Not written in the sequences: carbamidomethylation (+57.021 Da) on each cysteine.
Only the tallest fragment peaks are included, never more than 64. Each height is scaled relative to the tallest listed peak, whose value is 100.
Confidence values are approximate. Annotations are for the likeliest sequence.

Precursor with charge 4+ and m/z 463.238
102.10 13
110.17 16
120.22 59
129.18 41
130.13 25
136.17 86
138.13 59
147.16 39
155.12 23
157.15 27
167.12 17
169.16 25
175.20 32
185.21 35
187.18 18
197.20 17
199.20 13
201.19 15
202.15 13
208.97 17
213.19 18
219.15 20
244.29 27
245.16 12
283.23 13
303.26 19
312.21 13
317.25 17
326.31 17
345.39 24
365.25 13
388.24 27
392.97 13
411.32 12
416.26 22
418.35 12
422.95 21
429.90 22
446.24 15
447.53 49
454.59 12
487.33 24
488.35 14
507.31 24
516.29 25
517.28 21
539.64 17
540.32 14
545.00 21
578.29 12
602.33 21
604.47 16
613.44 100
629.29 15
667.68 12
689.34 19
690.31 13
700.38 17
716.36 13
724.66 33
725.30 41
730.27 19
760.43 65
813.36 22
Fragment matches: y1 = 175.20 | y2 = 303.26 | y3 = 416.26 | y4 = 487.33 | y5 = 602.33 | y6 = 689.34 | y6++ = 345.39 | y11++ = 667.68 | y12++ = 724.66 | b2 = 219.15 | y1-H2O = 157.15
Interpretation: AM[Oxidation]LANMRDELSDALKR - 95%
Modified residues: oxidation on M2; Share of listed intensity explained: 16%; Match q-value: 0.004

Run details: The sample originates from Salmonella phage SPN3US. Recorded for this sample: material: cells; medium: M9CA medium with glucose. Enzyme: trypsin. Measured on Orbitrap Fusion Lumos. Expect fragment mass errors of up to 0.5 m/z.